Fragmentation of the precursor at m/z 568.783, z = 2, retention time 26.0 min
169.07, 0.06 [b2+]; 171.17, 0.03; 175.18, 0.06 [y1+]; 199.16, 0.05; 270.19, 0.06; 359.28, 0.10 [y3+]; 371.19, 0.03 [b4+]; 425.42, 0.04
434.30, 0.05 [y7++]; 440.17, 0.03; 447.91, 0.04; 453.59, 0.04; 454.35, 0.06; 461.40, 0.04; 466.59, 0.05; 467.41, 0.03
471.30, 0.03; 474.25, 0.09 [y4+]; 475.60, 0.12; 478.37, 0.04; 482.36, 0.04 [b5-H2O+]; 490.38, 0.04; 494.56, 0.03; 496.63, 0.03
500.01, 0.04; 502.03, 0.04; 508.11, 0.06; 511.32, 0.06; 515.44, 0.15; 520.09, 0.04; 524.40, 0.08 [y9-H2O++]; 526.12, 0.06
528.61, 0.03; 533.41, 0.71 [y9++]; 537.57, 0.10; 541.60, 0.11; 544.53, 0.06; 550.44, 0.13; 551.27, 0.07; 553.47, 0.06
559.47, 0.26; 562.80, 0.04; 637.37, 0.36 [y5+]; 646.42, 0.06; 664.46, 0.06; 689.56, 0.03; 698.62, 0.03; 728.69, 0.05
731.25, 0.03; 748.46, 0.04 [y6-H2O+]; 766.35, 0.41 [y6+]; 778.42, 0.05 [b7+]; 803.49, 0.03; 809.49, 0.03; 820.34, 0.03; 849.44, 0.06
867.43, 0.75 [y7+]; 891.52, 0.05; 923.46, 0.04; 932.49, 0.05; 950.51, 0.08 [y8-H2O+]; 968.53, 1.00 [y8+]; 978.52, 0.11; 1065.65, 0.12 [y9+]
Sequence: APTTEYDAIR
ID confidence: confident, 99%
Chemical formula: C49H77N13O18 | Calculated mass: 1135.5510 Da | Backbone bonds with an ion: 8 of 9 | Observed mass: 1135.551 Da

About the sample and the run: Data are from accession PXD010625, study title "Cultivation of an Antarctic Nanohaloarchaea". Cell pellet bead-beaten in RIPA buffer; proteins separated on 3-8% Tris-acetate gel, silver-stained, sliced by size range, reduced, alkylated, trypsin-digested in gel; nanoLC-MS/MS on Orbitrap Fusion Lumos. Recorded for this sample: run type: fraction series; organism: Candidatus Nanohaloarchaeum antarcticus with Halorubrum lacusprofundi (enrichment co-culture); material: cells (whole cell protein extract); extract: SDS-PAGE gel slice, in-gel trypsin digest; fraction: gel slice 175-315 kDa. The peptides result from digestion with trypsin. These spectra were measured on Orbitrap Fusion Lumos. Expect fragment mass errors of up to 0.5 m/z.